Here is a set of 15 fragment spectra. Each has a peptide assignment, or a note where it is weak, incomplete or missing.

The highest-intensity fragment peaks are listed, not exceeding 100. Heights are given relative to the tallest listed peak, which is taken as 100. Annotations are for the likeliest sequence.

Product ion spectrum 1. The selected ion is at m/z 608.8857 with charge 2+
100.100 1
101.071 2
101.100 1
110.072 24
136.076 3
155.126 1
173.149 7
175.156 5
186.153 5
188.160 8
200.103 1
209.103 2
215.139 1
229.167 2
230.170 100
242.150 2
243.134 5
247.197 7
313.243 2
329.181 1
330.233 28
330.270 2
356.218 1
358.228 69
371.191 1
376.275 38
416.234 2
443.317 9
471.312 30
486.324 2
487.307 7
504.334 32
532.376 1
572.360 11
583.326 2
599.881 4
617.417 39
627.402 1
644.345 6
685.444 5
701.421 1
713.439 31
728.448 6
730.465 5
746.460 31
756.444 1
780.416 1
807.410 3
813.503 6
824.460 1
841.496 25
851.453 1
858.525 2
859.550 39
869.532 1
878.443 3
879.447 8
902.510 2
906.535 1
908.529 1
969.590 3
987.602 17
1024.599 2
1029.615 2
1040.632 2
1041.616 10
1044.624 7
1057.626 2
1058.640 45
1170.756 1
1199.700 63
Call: unassigned

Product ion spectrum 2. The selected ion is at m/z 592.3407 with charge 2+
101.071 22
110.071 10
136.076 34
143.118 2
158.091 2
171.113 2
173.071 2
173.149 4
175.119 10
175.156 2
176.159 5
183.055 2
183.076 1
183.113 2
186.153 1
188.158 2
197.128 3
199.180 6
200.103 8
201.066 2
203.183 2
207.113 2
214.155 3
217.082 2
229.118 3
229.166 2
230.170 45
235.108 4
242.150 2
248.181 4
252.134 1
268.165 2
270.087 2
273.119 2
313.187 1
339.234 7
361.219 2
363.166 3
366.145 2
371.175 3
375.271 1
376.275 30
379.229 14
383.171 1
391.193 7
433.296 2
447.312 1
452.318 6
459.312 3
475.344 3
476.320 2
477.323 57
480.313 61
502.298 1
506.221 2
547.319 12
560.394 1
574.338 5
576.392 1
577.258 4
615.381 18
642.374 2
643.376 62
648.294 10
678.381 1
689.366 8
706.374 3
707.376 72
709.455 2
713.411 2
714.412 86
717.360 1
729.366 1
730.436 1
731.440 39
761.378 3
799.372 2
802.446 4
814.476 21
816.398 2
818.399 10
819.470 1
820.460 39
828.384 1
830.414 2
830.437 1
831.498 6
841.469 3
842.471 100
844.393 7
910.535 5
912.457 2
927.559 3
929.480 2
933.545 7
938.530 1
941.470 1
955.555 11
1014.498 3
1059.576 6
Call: none found

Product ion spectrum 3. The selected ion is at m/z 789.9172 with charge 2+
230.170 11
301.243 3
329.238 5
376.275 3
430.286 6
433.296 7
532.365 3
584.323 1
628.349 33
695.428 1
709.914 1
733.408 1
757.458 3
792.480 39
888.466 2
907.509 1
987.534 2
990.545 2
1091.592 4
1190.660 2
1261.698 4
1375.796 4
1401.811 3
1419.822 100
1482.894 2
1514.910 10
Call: no reliable match

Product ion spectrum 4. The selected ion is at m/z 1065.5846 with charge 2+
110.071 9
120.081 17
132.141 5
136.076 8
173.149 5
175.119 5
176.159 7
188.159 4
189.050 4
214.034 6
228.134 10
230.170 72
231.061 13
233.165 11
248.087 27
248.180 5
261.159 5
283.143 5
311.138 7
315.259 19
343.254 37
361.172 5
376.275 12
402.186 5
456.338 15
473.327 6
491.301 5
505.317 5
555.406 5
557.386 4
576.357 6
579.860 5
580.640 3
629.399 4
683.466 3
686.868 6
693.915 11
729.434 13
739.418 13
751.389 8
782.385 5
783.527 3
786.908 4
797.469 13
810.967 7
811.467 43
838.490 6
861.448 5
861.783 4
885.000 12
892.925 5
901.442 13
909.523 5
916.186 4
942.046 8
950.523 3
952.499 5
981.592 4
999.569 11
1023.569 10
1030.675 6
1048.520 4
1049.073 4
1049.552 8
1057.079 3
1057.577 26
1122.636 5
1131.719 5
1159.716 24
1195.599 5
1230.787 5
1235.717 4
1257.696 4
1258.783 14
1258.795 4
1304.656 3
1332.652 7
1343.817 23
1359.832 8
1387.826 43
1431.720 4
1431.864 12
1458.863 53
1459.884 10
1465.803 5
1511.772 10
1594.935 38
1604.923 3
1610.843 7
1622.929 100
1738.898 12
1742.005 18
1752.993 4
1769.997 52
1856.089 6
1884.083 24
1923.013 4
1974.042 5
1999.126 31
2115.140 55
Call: no confident match

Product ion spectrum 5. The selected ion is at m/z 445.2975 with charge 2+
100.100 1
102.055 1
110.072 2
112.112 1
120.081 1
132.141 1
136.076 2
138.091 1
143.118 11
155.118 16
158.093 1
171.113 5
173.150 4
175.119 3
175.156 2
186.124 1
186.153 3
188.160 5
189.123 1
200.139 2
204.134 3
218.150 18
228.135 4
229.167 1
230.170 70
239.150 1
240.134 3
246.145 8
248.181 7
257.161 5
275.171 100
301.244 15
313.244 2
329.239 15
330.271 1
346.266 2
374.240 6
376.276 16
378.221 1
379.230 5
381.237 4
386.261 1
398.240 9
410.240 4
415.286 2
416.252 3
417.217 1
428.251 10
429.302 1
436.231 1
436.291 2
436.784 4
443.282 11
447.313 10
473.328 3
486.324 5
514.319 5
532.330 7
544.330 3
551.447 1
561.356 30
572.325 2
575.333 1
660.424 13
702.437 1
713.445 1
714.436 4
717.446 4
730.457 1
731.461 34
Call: no peptide assigned

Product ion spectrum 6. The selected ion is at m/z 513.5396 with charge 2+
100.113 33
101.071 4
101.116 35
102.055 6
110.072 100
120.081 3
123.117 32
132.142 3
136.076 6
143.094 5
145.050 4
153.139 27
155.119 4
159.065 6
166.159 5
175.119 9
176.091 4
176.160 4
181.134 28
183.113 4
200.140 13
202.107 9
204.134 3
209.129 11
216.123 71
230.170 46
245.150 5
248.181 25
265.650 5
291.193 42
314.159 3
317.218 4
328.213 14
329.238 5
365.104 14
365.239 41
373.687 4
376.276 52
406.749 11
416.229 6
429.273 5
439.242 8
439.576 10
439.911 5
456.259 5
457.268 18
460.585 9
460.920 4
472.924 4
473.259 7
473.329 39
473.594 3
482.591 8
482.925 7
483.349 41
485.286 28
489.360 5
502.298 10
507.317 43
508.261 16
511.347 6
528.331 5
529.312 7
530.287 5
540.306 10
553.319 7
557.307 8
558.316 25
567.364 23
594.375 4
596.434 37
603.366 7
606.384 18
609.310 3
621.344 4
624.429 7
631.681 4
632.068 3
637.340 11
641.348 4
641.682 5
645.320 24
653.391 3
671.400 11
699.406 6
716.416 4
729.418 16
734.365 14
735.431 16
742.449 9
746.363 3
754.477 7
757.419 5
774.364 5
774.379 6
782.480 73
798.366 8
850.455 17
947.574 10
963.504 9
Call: unidentified

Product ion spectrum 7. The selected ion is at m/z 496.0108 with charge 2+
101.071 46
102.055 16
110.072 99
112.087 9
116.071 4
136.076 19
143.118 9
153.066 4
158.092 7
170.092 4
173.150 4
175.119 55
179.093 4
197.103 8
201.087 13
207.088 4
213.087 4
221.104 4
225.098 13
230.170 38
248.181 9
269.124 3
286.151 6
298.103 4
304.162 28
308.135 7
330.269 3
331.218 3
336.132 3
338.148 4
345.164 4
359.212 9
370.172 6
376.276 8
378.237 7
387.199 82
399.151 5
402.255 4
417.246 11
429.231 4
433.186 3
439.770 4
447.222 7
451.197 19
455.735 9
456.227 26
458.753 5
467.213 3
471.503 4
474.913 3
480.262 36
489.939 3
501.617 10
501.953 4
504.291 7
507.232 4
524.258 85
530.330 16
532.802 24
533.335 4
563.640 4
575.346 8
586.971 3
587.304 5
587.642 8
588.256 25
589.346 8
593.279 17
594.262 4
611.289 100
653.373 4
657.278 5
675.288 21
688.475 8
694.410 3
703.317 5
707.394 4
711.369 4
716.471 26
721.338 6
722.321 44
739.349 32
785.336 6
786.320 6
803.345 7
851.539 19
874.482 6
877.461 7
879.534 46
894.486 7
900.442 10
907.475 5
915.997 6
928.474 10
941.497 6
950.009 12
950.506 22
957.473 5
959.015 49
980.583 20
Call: no reliable match

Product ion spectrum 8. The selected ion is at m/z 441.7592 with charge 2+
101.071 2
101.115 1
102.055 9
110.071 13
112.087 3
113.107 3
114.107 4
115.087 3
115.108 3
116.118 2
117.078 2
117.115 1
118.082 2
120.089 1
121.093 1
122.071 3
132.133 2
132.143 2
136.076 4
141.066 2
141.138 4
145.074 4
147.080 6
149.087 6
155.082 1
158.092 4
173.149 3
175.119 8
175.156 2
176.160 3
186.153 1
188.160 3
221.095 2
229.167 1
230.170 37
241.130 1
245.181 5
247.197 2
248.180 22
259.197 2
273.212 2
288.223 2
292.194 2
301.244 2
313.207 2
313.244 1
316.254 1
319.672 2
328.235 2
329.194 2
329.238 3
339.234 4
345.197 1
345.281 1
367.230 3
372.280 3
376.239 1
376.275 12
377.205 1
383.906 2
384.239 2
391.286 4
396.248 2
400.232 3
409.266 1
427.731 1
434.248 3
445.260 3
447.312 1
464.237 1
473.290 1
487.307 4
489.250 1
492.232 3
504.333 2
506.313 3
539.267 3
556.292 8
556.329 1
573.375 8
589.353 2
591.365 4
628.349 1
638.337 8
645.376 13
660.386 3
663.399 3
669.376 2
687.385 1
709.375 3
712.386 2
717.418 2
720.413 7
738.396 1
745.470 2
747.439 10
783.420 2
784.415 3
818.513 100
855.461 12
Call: unassigned

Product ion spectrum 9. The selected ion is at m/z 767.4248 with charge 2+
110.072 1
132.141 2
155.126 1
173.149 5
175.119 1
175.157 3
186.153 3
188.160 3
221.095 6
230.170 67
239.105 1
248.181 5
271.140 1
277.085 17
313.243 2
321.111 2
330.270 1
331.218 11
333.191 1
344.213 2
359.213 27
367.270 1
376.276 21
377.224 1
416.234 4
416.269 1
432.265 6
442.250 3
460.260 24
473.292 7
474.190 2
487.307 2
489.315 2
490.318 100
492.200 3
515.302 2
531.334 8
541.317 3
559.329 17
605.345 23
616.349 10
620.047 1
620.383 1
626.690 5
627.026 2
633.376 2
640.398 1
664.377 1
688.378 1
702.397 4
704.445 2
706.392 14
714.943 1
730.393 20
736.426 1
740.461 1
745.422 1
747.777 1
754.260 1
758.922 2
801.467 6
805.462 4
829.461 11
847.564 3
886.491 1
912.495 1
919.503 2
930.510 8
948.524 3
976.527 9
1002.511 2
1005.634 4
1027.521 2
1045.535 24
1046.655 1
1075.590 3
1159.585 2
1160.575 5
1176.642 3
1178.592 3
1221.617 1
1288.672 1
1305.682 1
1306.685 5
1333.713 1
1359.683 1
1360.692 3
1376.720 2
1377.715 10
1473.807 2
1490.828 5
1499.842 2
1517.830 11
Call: not identified

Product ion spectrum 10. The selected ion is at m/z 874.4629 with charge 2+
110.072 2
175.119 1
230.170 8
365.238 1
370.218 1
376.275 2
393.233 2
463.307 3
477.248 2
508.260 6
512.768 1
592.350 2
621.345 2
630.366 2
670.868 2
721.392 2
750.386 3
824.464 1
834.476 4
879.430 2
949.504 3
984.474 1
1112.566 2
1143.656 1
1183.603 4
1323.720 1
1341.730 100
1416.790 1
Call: no reliable match

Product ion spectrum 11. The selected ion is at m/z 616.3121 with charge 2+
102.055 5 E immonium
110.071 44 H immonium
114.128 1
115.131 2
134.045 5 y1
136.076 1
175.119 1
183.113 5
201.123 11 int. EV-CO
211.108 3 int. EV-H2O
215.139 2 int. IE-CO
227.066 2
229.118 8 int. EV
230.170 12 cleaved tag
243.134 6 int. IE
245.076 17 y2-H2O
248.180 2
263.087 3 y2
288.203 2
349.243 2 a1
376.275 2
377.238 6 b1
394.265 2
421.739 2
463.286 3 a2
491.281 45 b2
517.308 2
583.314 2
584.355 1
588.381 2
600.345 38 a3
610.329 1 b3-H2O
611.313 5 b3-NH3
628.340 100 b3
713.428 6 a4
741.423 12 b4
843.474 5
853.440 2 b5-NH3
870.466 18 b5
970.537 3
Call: [+229.1629]-FNHIEVED [95%]
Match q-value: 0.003

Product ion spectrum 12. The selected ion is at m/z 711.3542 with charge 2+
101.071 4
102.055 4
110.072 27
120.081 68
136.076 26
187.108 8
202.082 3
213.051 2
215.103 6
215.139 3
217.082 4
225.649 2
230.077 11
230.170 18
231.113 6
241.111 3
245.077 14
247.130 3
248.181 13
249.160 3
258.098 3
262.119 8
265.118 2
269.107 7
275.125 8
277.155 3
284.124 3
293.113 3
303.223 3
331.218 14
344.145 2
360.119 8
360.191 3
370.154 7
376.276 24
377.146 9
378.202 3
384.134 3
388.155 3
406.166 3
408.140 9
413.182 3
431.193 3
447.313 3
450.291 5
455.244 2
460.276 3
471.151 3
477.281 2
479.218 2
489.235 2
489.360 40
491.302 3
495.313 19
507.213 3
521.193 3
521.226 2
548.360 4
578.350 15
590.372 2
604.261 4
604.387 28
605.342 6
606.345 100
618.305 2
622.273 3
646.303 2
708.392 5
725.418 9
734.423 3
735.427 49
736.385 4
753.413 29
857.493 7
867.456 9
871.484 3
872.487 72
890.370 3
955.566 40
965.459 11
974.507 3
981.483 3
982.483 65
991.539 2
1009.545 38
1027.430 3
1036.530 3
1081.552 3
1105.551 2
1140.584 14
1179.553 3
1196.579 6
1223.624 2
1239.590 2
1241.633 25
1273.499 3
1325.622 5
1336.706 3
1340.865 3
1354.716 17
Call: no peptide assigned

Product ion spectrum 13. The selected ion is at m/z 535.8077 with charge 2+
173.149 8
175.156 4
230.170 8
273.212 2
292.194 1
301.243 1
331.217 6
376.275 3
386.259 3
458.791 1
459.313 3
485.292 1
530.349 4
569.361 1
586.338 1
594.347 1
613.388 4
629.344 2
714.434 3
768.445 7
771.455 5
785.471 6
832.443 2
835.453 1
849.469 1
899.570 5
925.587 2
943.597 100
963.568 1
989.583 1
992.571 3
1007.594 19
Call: unidentified

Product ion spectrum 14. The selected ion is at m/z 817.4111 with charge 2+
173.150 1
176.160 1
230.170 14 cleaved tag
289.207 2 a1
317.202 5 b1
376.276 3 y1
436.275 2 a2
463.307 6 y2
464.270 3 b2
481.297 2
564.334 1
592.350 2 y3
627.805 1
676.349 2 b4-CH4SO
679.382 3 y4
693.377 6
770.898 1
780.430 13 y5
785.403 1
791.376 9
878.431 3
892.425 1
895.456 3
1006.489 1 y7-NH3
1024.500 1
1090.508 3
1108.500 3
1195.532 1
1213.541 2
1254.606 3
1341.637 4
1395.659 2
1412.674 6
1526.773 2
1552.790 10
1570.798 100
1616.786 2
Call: [+229.1629]-SFM[+15.9949]ENTSESK[+229.1629] [95%]
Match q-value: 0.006

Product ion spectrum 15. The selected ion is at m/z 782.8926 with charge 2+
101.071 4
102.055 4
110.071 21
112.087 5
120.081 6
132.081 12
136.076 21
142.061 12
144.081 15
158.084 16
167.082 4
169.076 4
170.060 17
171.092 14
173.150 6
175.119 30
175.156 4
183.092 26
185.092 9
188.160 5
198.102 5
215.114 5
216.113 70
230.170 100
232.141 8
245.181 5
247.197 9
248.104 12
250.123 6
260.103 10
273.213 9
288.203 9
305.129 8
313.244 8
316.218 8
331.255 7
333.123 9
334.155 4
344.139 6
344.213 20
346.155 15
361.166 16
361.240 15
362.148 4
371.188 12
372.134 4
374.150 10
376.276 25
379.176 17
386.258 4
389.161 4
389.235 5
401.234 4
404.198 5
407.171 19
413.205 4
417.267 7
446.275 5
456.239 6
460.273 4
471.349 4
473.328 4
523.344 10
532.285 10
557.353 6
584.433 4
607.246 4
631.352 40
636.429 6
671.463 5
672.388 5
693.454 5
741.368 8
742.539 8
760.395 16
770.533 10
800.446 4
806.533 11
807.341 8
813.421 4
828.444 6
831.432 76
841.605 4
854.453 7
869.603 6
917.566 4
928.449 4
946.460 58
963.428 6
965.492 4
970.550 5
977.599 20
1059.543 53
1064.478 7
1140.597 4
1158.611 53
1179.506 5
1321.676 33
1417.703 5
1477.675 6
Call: none found

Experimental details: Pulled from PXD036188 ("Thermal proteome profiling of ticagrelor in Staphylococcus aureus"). Sample organism: Staphylococcus aureus. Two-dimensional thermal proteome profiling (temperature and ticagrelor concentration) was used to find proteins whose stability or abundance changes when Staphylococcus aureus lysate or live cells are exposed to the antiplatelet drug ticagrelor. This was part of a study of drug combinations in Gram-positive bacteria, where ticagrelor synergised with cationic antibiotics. Enzymatic digestion was performed using trypsin. Recorded on Q Exactive.